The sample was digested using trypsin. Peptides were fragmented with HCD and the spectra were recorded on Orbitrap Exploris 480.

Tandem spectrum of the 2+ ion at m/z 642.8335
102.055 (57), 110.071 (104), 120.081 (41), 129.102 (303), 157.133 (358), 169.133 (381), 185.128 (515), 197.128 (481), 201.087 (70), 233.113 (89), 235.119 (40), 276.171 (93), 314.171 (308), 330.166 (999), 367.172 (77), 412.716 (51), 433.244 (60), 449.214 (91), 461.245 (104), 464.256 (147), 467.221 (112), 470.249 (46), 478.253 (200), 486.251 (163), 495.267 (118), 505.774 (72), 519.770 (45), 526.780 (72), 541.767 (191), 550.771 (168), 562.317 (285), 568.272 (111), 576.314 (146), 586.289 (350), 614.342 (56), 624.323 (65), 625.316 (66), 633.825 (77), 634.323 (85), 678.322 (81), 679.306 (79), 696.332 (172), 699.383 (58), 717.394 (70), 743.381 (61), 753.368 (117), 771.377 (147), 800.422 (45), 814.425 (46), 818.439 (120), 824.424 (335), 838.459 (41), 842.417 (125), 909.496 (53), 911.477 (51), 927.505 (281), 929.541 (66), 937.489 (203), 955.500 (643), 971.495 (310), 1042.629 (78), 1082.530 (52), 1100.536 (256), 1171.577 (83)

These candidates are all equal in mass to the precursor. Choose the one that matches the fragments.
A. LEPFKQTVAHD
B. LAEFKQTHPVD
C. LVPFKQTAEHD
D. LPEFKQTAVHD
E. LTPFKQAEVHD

B - LAEFKQTHPVD. Matched b and y fragment ions: 3 for A, 21 for B, 3 for C, 3 for D and 3 for E.

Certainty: very strong, 99%
Peaks accounted for: {"y2": 233.113, "y3": 330.166, "y4": 467.221, "y5": 568.272, "y6": 696.332, "y7": 824.424, "y7++": 412.716, "y8": 971.495, "y8++": 486.251, "y9": 1100.536, "y9++": 550.771, "y10": 1171.577, "y10++": 586.289, "b2": 185.128, "b3": 314.171, "b6": 717.394, "b7": 818.439, "b8": 955.500, "b8++": 478.253, "b9++": 526.780, "b10++": 576.314, "y4-H2O": 449.214, "y6-H2O": 678.322, "y6-NH3": 679.306, "y9-H2O": 1082.530, "y9-H2O++": 541.767, "b6-H2O": 699.383, "b7-H2O": 800.422, "b8-H2O": 937.489, "a2": 157.133, "a8": 927.505, "p-H2O++": 633.825, "p-NH3++": 634.323, "internal PV-CO": 169.133, "internal PV": 197.128, "internal AE": 201.087, "internal HP": 235.119, "internal FK": 276.171, "internal QTH": 367.172, "internal KQTH": 495.267, "imm E": 102.055, "imm H": 110.071, "imm F": 120.081}